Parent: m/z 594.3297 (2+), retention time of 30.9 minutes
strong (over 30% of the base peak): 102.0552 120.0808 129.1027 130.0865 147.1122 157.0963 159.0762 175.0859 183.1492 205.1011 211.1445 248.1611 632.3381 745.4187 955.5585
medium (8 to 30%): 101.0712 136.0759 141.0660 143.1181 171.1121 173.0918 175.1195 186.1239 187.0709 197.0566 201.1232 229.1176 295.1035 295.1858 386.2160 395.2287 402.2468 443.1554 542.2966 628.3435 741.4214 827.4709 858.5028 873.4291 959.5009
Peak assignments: 175.1195 y1 +R, 402.2468 y4 +VAG, 632.3381 y6 +TE, 745.4187 y7 +I, 858.5028 y8 +I, 955.5585 y9 +P, 205.1011 a2, 102.0552 Imm-E
Peptide call: TMPIITEVAGR (high, 99%)
Elemental formula: C51H90N14O16S
Calculated monoisotopic mass: 1186.6380 Da
Error: +5.8 ppm
Intensity explained: 27%
Cleavages seen: 6 of 10
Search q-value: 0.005
Species: Vibrio anguillarum
Termini: one end was not made by the enzyme
Residues whose order the peaks leave open: T1-M2, T6-E7, V8-G10

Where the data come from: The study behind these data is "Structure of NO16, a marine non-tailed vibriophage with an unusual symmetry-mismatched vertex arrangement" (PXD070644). The study covers Vibrio anguillarum and Elsinorevirus NO16. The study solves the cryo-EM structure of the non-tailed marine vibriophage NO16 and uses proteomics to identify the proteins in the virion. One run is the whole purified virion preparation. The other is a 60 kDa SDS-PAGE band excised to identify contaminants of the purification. The sample: material: SDS-PAGE gel band (60 kDa) of purified phage preparation; extract: in-gel trypsin digestion. Digested with trypsin. Fragmentation by HCD; spectra measured on Orbitrap Exploris 240.